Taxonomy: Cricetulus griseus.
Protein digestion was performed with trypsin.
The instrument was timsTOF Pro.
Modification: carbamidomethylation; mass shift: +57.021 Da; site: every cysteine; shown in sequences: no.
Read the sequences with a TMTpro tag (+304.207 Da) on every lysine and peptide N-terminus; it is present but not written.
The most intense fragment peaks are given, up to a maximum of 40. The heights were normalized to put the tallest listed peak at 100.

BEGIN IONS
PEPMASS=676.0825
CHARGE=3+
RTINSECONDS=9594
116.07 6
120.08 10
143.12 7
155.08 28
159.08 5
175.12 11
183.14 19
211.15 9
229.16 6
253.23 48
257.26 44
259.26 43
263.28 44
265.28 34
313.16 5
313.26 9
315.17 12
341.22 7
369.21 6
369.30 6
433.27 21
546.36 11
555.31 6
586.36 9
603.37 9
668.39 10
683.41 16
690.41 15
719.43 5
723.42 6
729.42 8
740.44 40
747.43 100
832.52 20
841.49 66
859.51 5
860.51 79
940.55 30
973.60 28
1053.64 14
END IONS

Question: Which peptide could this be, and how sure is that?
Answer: QLGSGLLLVTGPLALNR
Reliability: confident
Runners-up: n/a

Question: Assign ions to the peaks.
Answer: 155.08 int GP, 175.12 y1, 315.17 int LGSG, 369.21 int TGPL, 433.27 b1, 546.36 b2, 586.36 y5, 603.37 b3, 683.41 y6, 690.41 b4, 719.43 a5, 723.42 y7-NH3, 729.42 b5-H2O, 740.44 y7, 747.43 b5, 832.52 a6, 841.49 y8, 860.51 b6, 940.55 y9, 973.60 b7, 1053.64 y10

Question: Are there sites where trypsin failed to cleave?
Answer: Zero missed sites.